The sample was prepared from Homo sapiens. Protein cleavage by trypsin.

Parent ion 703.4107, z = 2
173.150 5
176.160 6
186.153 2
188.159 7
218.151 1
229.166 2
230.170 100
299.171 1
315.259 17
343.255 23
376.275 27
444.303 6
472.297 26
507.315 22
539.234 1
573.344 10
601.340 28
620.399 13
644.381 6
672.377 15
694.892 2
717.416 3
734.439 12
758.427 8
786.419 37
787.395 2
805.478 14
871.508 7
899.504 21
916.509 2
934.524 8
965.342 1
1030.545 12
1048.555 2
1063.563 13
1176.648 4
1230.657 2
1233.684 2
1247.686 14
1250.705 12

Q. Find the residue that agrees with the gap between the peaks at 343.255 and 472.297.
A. Observed difference: 129.042. Matching residue: glutamate (E). Residue mass: 129.043.

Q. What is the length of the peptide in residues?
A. 8 amino acid residues.

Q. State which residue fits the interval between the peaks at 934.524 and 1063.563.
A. Delta = 129.039; match: glutamate (E) (residue mass 129.043).

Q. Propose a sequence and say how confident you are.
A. {"(tmt)-LEEANLMK(tmt)": "high"}

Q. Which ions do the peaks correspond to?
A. y1 376.275 | y2 507.315 | y3 620.399 | y4 734.439 | y5 805.478 | y6 934.524 | y7 1063.563 | b1 343.255 | b2 472.297 | b3 601.340 | b4 672.377 | b5 786.419 | b6 899.504 | b7 1030.545 | y4-NH3 717.416 | y6-H2O 916.509 | a1 315.259 | a2 444.303 | a3 573.344 | a4 644.381 | a5 758.427 | a6 871.508 | parent-NH3^2 694.892 | internal ANL 299.171 | intact tag 230.170

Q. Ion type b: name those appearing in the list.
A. b1, b2, b3, b4, b5, b6 and b7.

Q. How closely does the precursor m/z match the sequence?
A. With a calculated m/z of 703.4099, the error comes to +1.1 ppm.